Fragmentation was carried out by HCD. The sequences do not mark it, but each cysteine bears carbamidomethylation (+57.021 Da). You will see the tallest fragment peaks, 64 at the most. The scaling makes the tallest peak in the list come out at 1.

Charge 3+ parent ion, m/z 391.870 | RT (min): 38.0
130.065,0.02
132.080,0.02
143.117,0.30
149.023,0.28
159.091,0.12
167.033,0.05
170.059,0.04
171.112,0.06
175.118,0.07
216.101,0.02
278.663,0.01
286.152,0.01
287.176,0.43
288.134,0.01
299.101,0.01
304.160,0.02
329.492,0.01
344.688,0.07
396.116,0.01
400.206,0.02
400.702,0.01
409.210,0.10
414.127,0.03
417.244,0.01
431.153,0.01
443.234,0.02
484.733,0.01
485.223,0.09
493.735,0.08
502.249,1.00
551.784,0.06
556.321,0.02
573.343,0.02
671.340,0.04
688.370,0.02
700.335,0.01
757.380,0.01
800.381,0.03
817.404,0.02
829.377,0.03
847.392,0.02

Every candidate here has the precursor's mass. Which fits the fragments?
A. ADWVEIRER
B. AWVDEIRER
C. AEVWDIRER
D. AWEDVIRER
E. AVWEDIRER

Select E (AVWEDIRER). The matched b and y ions number 5 for A, 7 for B, 7 for C, 5 for D and 10 for E.

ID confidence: confident
Fragment matches: y1+ 175.118, y2+ 304.160, y4+ 573.343, y4++ 287.176, y5+ 688.370, y5++ 344.688, y6++ 409.210, y7++ 502.249, y8++ 551.784, b2+ 171.112, y2-H2O+ 286.152, y3-NH3+ 443.234, y4-NH3+ 556.321, y4-NH3++ 278.663, y5-NH3+ 671.340, y6-NH3+ 800.381, y6-H2O++ 400.206, y7-NH3++ 493.735, a2+ 143.117, internal WED 431.153, W immonium 159.091